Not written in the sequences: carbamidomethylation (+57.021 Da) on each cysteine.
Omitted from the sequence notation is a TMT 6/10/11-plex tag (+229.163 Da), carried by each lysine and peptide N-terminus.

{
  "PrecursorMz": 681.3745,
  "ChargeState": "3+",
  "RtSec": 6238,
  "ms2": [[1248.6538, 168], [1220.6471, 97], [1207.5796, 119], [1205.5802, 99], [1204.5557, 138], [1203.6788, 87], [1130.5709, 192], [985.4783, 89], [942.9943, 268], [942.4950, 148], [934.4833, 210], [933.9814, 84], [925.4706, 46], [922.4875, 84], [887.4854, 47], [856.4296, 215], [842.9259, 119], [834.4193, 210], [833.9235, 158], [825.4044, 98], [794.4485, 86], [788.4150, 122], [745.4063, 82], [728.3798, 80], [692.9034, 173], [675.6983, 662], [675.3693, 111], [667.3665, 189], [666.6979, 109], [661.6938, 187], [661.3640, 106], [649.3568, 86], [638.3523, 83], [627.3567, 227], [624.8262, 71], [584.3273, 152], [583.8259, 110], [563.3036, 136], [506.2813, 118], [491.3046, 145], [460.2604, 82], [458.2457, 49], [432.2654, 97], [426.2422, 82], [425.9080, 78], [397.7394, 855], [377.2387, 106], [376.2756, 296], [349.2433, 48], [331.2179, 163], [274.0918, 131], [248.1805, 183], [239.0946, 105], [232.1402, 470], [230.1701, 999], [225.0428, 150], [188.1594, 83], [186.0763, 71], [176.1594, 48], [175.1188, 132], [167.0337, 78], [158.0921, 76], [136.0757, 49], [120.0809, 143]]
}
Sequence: TEREQFVEFRDK
Assignment confidence: 95%
Modified residues: only the fixed ones | Molecular formula: C85[13C]8H146N22[15N]2O27 | Theoretical neutral mass: 2041.0998 Da | Error: +0.9 ppm | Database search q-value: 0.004 | Protein's organism: Homo sapiens | Neutral mass: 2041.102 Da | Order not shown by the fragments: R3-E4, Q5-E8, F9-R10
Peak annotations: {"376.2756": "y1", "491.3046": "y2", "397.7394": "y4++", "649.3568": "y8++", "331.2179": "b1", "460.2604": "b2", "745.4063": "b4", "1248.6538": "b8", "624.8262": "b8++", "833.9235": "b11++", "728.3798": "b4-NH3", "856.4296": "b5-NH3", "825.4044": "b11-NH3++", "432.2654": "a2", "1220.6471": "a8", "675.3693": "prec-H2O+++", "675.6983": "prec-NH3+++", "120.0809": "imm(F)", "230.1701": "cleaved tag", "834.4193": "b11++ isotope"}

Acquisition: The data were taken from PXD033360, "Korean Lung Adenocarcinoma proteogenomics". The origin of the sample is Homo sapiens. Conditions of this sample: material: lung tissue; clinical group: never-smoker lung adenocarcinoma without EGFR or ALK alteration; extract: tryptic peptides, high-pH reversed-phase fraction, global proteome; fraction: 4. Digestion was done with trypsin. Data were collected with HCD fragmentation on Q Exactive.